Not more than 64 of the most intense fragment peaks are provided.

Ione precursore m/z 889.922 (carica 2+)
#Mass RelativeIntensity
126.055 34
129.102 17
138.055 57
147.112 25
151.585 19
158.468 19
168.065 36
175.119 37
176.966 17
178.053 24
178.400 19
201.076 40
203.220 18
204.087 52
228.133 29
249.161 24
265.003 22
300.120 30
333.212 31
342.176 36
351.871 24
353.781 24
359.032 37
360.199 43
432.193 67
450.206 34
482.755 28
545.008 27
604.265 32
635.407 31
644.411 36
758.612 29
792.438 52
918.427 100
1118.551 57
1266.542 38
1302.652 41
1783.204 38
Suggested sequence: VQNATM[Oxidation]SITNVEDANR, high, 90%
Modified residues: oxidation on M6; Elemental formula: C70H119N23O29S; Intensity explained: 25%; Backbone bonds with an ion: 7 of 15; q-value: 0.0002; Organism: Elysia crispata; Measured neutral mass: 1777.829 Da; Order not fixed by the main ion series: V1-Q2, A4-M6, S7-I8, T9-V11, E12-D13, A14-N15
Interpreted peaks:
- y1, 175.119
- b2, 228.133
- b3, 342.176
- y3, 360.199
- y5, 604.265
- y8, 918.427
- y10, 1118.551

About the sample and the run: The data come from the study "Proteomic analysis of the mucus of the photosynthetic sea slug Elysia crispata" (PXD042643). The sample material stems from Elysia crispata. Experimental condition: material: mucus; time: adult. Peptides were generated by digestion with trypsin. Instrument: Q Exactive (fragmentation by HCD).